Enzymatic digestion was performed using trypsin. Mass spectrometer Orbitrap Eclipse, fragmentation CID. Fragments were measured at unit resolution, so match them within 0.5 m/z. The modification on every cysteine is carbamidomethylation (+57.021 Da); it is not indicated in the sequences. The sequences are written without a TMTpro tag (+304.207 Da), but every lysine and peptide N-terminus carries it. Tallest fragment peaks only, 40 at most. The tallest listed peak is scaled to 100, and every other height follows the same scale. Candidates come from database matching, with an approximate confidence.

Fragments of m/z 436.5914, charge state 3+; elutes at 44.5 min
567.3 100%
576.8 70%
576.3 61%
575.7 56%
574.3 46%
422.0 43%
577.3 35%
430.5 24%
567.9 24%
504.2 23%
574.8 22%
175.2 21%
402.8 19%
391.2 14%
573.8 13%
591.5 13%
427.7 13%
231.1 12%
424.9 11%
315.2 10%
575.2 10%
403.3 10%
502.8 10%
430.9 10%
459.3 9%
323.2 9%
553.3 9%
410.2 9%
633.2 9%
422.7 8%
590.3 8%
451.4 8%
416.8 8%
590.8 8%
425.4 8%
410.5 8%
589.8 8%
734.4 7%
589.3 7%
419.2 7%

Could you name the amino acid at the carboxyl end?
Arginine, symbol R.

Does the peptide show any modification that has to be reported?
No, none to report.

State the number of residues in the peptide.
8 residues long.

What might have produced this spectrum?
RITEISER
Chance of being right: 99%
Could also be: n/a

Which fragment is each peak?
y1+ = 175.2, b1++ = 231.1, y3+ = 391.2, b4++ = 402.8, prec-H2O+++ = 430.9, b5++ = 459.3, b6++ = 502.8, y4+ = 504.2, b7++ = 567.3, b2+ = 574.3, y5+ = 633.2, y6+ = 734.4

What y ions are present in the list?
y1, y3, y4, y5 and y6.

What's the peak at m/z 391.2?
The signal at m/z 391.2 is annotated y3+: the last 3 residues (SER), charge 1+.

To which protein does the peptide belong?
ABC transporter ATP-binding protein (KY5_5019, A0A291QEU7), residues 100 to 107.

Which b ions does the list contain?
b1, b2, b4, b5, b6 and b7.